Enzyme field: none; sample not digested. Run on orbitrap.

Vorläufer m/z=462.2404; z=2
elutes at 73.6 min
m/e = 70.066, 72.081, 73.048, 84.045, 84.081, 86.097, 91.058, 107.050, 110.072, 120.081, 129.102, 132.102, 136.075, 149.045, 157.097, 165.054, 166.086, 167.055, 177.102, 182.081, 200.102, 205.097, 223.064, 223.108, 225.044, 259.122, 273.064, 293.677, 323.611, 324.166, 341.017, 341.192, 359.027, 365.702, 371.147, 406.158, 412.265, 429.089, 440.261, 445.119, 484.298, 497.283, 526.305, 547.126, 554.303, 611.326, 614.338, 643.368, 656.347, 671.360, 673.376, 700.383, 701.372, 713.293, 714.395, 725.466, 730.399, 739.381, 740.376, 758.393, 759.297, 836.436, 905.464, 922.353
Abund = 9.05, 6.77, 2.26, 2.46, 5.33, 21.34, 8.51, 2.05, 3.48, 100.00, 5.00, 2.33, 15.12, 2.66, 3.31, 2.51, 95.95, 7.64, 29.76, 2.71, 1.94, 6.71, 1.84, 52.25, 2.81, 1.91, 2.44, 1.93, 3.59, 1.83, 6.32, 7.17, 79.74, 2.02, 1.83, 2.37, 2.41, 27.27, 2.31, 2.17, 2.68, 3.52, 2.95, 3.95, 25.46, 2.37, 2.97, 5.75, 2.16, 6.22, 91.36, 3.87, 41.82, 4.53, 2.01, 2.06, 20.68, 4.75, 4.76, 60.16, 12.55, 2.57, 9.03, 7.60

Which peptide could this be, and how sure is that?
SPRVGGFGF [99%]

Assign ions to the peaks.
120.081: F immonium | 166.086: y1 | 673.376: a7 | 758.393: b8 | 223.108: y2 | 701.372: b7 | 554.303: b6 | 730.399: a8 | 70.066: P immonium | 341.192: b3 | 72.081: V immonium | 205.097: y2-H2O | 740.376: b8-H2O | 739.381: y7 | 497.283: b5 | 157.097: a2 | 614.338: internal PRVGGF | 526.305: a6 | 836.436: y8 | 412.265: a4 | 440.261: b4 | 324.166: b3-NH3

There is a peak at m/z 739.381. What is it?
The signal at m/z 739.381 is annotated y7: the last 7 residues (RVGGFGF), charge 1+.